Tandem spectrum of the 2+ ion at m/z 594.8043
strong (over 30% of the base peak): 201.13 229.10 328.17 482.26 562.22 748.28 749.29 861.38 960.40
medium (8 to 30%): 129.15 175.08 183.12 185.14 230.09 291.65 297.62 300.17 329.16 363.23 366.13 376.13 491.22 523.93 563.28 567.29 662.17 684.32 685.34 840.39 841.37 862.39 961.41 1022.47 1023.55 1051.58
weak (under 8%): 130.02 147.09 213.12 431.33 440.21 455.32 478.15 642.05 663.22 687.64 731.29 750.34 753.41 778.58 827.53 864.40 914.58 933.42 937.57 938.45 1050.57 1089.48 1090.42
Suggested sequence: VEVIWADNSR - almost certain
Elemental formula: C52H81N15O17 | Calculated monoisotopic mass: 1187.5935 Da | Error: +0.5 ppm | Explained intensity: 58% | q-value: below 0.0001 | Observed mass: 1187.594 Da | Residues the ladder does not order: N8-S9
Fragment ions: 229.10 is b2, 748.28 is y6, 201.13 is a2, 328.17 is b3, 749.29 is y6 isotope, 861.38 is y7, 562.22 is y5, 960.40 is y8, 862.39 is y7 isotope, 961.41 is y8 isotope, 376.13 is y3, 563.28 is y5 isotope, 175.08 is y1, 491.22 is y4, 300.17 is a3, 431.33 is y7(2+), 731.29 is y6-17, 1089.48 is y9

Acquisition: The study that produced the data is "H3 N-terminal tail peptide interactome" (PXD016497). The biological source of the sample is Xenopus laevis. The sample: material: egg extract; extract: biotinylated H3.3 N-terminal tail peptide pull-down, streptavidin beads. Proteins were proteolysed with trypsin. For these measurements the instrument was Orbitrap Fusion and fragmentation was done by HCD. Fragment masses are of low resolution, good to about 0.5 m/z.